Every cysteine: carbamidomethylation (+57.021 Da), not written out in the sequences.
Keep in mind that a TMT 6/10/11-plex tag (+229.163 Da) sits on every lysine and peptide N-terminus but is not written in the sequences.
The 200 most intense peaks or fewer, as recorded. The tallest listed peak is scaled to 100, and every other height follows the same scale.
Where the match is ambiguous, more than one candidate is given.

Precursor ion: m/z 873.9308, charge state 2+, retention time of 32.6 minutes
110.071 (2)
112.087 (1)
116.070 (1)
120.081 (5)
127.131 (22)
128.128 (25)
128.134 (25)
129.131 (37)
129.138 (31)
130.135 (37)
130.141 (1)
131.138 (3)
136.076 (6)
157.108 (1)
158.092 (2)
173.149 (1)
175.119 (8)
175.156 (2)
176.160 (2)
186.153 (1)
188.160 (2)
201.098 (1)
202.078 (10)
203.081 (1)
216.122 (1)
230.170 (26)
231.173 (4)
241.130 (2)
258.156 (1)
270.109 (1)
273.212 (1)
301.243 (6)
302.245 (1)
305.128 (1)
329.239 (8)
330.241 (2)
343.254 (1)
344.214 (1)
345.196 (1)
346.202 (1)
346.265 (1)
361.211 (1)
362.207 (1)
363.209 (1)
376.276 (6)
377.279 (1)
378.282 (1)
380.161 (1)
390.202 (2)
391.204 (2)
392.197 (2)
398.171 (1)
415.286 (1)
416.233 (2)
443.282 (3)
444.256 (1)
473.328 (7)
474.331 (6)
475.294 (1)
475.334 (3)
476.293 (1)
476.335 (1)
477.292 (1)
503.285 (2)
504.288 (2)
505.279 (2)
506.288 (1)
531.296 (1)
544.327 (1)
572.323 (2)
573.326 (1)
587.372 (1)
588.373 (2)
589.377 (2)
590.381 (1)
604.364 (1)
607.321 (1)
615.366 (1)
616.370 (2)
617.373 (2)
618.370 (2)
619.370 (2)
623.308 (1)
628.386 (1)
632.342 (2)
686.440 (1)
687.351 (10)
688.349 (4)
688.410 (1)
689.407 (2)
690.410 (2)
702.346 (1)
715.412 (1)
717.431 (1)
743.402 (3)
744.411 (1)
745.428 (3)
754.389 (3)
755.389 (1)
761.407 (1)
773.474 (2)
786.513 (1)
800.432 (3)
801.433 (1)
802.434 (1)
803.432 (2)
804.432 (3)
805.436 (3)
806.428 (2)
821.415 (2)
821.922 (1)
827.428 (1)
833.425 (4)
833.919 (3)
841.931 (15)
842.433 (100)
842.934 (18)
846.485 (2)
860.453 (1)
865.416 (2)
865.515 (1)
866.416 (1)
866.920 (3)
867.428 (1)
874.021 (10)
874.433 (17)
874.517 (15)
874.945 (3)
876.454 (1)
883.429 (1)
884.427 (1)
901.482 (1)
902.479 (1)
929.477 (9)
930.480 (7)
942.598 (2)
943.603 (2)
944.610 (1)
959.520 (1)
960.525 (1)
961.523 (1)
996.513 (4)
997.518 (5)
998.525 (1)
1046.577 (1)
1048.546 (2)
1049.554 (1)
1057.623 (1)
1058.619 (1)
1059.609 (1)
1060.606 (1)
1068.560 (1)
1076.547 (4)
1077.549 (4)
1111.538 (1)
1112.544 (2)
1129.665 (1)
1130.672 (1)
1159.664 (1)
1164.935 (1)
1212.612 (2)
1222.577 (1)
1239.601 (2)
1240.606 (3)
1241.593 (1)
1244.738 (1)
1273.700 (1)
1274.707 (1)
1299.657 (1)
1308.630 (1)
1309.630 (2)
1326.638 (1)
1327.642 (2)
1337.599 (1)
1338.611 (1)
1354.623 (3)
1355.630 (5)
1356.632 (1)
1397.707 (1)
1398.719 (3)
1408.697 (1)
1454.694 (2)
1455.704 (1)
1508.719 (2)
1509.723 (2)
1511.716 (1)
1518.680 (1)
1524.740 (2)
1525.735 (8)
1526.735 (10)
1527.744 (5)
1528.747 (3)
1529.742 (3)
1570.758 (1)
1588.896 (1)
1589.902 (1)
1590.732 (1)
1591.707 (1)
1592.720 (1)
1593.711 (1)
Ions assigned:
y1 +R: 175.119
b1 +V: 329.239
b2 +N: 443.282
b3 +E: 572.323
b4 +D: 687.351
b5 +L: 800.432
b6 +E: 929.477
b7 +F: 1076.547
b8 +Y: 1239.601
b9 +S: 1326.638
y1-H2O: 157.108
y1-NH3: 158.092
y2-CH4SO: 258.156
y2-NH3: 305.128
y4-CH4SO: 444.256
y5-CH4SO: 607.321
y6-CH4SO: 754.389
y7-CH4SO: 883.429
y8-CH4SO: 996.513
y9-CH4SO: 1111.538
y11-CH4SO: 1354.623
b8-NH3: 1222.577
b9-H2O: 1308.630
a1: 301.243
a2: 415.286
a3: 544.327
a6: 901.482
a7: 1048.546
parent-CH4SO 2+: 841.931
parent-NH3 2+: 865.416
imm. R-NH3: 112.087
imm. F: 120.081
imm. Y: 136.076
whole tag: 230.170
reporter ion: 127.131
reporter ion: 128.128
reporter ion: 128.134
reporter ion: 129.131
reporter ion: 129.138
reporter ion: 130.135
reporter ion: 130.141
reporter ion: 131.138
whole tag M+1: 231.173
a1 M+1: 302.245
b1 M+1: 330.241
b3 M+1: 573.326
b4 M+1: 688.349
y6-CH4SO M+1: 755.389
b5 M+1: 801.433
b5 M+2: 802.434
a6 M+1: 902.479
b6 M+1: 930.480
y8-CH4SO M+1: 997.518
y8-CH4SO M+2: 998.525
a7 M+1: 1049.554
b7 M+1: 1077.549
Call: VNEDLEFYSVM[Oxidation]R (secure, 99%)
PTMs: oxidation on M11; Molecular formula: C74[13C]4H120N17[15N]O25S; Error: -1.5 ppm; Explained intensity: 47%; Backbone bonds with an ion: 10 of 11; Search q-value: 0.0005; From protein: GTPase Der (der, A0A3G5Z0D3); Observed mass: 1745.847 Da

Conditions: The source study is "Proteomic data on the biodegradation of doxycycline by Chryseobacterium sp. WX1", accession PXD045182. Taxon: Chryseobacterium sp. P567. Digestion protease: trypsin. The measurements used Orbitrap Exploris 480 as the mass spectrometer and HCD for fragmentation.